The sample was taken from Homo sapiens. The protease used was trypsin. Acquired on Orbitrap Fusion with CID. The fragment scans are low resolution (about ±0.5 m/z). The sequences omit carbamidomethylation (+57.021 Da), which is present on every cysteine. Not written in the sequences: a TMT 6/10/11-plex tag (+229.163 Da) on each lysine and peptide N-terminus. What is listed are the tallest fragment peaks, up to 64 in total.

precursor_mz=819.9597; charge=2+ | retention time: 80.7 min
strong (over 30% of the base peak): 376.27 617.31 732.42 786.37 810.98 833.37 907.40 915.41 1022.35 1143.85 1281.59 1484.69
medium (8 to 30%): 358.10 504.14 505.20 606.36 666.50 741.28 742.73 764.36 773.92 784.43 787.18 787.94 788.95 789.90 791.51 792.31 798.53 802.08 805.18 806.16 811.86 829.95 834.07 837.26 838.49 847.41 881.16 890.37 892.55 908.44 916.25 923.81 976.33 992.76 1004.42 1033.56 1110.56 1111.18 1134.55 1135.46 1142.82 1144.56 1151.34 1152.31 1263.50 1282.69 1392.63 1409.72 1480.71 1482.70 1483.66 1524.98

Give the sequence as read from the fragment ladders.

At charge 2+, a precursor m/z of 819.9597 gives a neutral mass of 1637.905 Da.

From the C-terminus, the y series, with water plus one proton (19.018) as its origin:
y1 376.27: +357.25 = K(+229.16)
y2 504.14: +127.87 = Q
y3 617.31: +113.17 = L/I
y4 732.42: +115.11 = D
y5 847.41: +114.99 = D
y 1033.56: +186.15 = a gap (could be W, or A + D, or E + G, or S + V, in either order)
y 1134.55: +100.99 = T
y 1281.59: +147.04 = F
Final y -> MH+: 357.32 = Q with the terminal +229.16

With a proton (1.007) as the starting point, the b ladder from the N-terminus reads:
b1 358.10: +357.09 = Q with the terminal +229.16
b2 505.20: +147.10 = F
b3 606.36: +101.16 = T
b 792.31: +185.95 = a gap (could be W, or A + D, or E + G, or S + V, in either order)
b 907.40: +115.09 = D
b 1022.35: +114.95 = D
b 1263.50: +241.15 = a gap (could be L/I + Q, in either order)
Remaining mass between the last b ion and MH+ - H2O: 357.40 = K(+229.16)

These steps get as far as QFT{185.95}DDLQK, leaving the gaps open. L is written for L/I.

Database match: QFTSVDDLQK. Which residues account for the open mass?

SV weighs 186.100, for the gap of 185.95.
Peptide mass: 1637.903 Da (calculated).

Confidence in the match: 99%
Ions assigned: {"358.10": "b(1)+", "376.27": "y(1)+", "504.14": "y(2)+", "505.20": "b(2)+", "606.36": "b(3)+", "617.31": "y(3)+", "732.42": "y(4)+", "764.36": "a(5)+", "792.31": "b(5)+", "810.98": "precursor-H2O++", "847.41": "y(5)+", "890.37": "b(6)-NH3+", "907.40": "b(6)+", "908.44": "b(6)+ isotope", "1004.42": "b(7)-H2O+", "1022.35": "b(7)+", "1033.56": "y(7)+", "1134.55": "y(8)+", "1263.50": "b(9)+", "1281.59": "y(9)+", "1282.69": "y(9)+ isotope"}